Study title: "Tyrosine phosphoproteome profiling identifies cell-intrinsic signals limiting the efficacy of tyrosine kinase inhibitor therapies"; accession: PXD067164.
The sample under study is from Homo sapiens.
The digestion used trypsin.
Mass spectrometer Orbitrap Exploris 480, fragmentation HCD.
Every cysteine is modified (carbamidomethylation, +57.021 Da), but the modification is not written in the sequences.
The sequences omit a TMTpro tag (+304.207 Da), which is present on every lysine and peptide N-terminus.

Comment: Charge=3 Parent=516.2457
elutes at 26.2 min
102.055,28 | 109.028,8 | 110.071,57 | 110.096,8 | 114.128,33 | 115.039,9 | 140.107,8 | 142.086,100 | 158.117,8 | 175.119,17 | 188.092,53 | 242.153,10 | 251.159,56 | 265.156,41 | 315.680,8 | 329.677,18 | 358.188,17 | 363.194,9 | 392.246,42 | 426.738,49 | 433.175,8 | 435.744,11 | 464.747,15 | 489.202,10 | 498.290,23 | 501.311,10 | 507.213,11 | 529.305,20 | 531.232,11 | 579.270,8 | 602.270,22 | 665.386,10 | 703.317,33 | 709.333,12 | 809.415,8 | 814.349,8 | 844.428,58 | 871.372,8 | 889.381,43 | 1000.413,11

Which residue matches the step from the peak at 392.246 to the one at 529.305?
A gap of 137.059 fits histidine (H), residue mass 137.059.

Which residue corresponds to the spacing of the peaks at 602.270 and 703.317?
The residue mass of threonine (T) is 101.048, which matches the gap of 101.047.

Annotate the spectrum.
immonium H = 110.071, y(7) = 889.381, b(1) = 392.246, b(2)(2+) = 265.156, y(5) = 703.317, immonium E = 102.055, y(4) = 602.270, b(2) = 529.305, b(3)(2+) = 329.677, b(4)(2+) = 358.188, y(1) = 175.119, y(8)-H2O = 1000.413, y(3) = 531.232, a(2) = 501.311, y(7)-H2O = 871.372, y(6)-H2O = 814.349

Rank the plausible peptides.
SHEGETAY[+79.9663]IR, 99%

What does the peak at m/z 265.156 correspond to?
For m/z 265.156, the assignment is b(2)(2+): the first 2 residues (SH), charge 2+.

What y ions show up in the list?
y1, y3, y4, y5 and y7.

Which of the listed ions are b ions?
b1, b2, b3 and b4.